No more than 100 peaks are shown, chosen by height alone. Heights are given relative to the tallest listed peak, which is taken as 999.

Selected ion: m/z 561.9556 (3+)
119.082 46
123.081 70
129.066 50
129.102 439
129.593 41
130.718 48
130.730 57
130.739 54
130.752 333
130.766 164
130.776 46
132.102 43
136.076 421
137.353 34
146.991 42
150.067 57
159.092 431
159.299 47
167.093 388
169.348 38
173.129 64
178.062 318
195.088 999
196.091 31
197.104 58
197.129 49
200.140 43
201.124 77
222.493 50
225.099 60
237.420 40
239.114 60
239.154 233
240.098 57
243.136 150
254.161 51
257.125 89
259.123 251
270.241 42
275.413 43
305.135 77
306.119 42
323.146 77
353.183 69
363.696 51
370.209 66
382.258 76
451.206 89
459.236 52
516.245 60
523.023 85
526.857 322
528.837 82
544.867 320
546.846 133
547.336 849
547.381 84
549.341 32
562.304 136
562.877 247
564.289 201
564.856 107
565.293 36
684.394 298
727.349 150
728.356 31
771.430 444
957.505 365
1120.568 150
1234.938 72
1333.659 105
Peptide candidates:
1) GHQQLYWSHPRKF | 99%
PTMs: none; Elemental formula: C79H110N24O18; Theoretical neutral mass: 1682.8430 Da; Error: +1.2 ppm; Bonds covered: 8 of 12; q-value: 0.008; From protein: Small ribosomal subunit protein uS14 (RPS29, P62273); Residues: 2-14; Protein's organism: Homo sapiens; Order not fixed by the main ion series: G1-H2, P10-F13
Annotated peaks: y4 547.336 | y5 684.394 | y6 771.430 | y7 957.505 | y8 1120.568 | b2 195.088 | b3 323.146 | b4 451.206 | b5 564.289 | b6 727.349 | b3-H2O 305.135 | b3-NH3 306.119 | a2 167.093 | int. SH-CO 197.104 | int. SH 225.099 | int. PR 254.161 | int. QQ 257.125 | int. QQL 370.209 | int. PRK 382.258 | imm. Y 136.076 | imm. W 159.092 | b2 isotope 196.091 | b5 isotope 565.293 | b6 isotope 728.356

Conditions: Species sampled: Homo sapiens. Conditions of this sample: material: leukemic blasts; clinical group: acute myeloid leukemia; extract: MHC class I peptides. Note that the peptides were measured with no protease digestion. MS used: Q Exactive HF.